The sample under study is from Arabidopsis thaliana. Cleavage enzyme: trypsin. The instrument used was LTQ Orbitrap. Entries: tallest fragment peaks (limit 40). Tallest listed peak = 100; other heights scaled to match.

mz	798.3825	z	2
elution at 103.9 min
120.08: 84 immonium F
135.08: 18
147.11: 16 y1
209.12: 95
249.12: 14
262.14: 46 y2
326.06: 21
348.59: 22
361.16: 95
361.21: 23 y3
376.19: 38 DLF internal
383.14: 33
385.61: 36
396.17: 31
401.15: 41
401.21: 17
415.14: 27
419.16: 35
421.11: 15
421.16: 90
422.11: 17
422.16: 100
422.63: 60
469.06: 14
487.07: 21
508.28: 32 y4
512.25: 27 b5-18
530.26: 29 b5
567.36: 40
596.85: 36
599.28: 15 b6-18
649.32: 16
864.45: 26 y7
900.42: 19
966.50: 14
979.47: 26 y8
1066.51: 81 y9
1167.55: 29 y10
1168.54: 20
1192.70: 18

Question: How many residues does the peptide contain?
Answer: Number of residues: 14.

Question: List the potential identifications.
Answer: (pyro)-QGLFTSDQDLFVDK
ID confidence: very strong
Close rivals: n/a

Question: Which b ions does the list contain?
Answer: b5.

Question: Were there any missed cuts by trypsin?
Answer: Zero.

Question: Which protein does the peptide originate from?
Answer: Peroxidase 12 (PER12, Q96520), residues 278 to 291; the same sequence is also encoded elsewhere (other genes: 3).